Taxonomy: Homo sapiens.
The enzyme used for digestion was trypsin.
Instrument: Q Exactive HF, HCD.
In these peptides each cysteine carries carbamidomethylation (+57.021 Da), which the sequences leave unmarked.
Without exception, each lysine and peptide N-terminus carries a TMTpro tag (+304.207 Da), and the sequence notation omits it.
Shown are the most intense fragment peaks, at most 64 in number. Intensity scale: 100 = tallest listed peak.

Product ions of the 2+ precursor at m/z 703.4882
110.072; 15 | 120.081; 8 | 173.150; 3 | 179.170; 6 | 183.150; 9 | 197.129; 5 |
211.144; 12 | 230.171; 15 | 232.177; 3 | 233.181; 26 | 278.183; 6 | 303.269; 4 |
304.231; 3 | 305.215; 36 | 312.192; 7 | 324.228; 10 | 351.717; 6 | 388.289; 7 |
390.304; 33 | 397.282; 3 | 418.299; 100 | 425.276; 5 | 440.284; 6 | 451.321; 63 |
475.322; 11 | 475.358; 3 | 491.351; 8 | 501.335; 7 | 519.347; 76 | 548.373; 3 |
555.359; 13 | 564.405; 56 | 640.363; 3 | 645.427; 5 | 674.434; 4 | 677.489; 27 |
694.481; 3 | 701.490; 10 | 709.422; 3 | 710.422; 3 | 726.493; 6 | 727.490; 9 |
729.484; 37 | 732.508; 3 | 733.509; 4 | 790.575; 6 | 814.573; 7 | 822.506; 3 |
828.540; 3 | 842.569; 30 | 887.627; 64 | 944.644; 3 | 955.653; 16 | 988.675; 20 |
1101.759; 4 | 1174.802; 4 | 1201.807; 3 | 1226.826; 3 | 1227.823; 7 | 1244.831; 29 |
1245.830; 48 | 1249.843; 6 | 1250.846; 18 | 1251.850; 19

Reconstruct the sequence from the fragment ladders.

The neutral mass is 1404.962 Da for the 2+ precursor at m/z 703.4882.

y series, read from the C-terminus, beginning at water plus a proton (19.018):
y1 451.321: +432.303 = K(+304.21)
y2 564.405: +113.084 = L/I
y3 677.489: +113.084 = L/I
y4 790.575: +113.086 = L/I
y5 887.627: +97.052 = P
y6 988.675: +101.048 = T
Last y ion to whole peptide (MH+): 417.29 = L/I with the terminal +304.21

The b ladder begins at 1.007 (a proton) and is read from the N-terminus:
b1 418.299: +417.292 = L/I with the terminal +304.21
b2 519.347: +101.048 = T
b4 729.484: +210.137 = a gap (could be L/I + P, in either order)
b5 842.569: +113.085 = L/I
b6 955.653: +113.084 = L/I
From the final b ion to the full peptide (MH+, water subtracted): 432.31 = K(+304.21)

matched_peptide = LTPLILK; calculated_mass = 1404.957 Da. Note that the steps do not separate L from I.

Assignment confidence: 98%
Identified fragments:
451.321	y1
564.405	y2
677.489	y3
790.575	y4
887.627	y5
988.675	y6
418.299	b1
519.347	b2
729.484	b4
842.569	b5
955.653	b6
501.335	b2-H2O
390.304	a1
491.351	a2
701.490	a4
814.573	a5
694.481	precursor-H2O 2+
183.150	internal-PL-CO
211.144	internal-PL
312.192	internal-TPL
324.228	internal-PLI
425.276	internal-TPLI
305.215	whole tag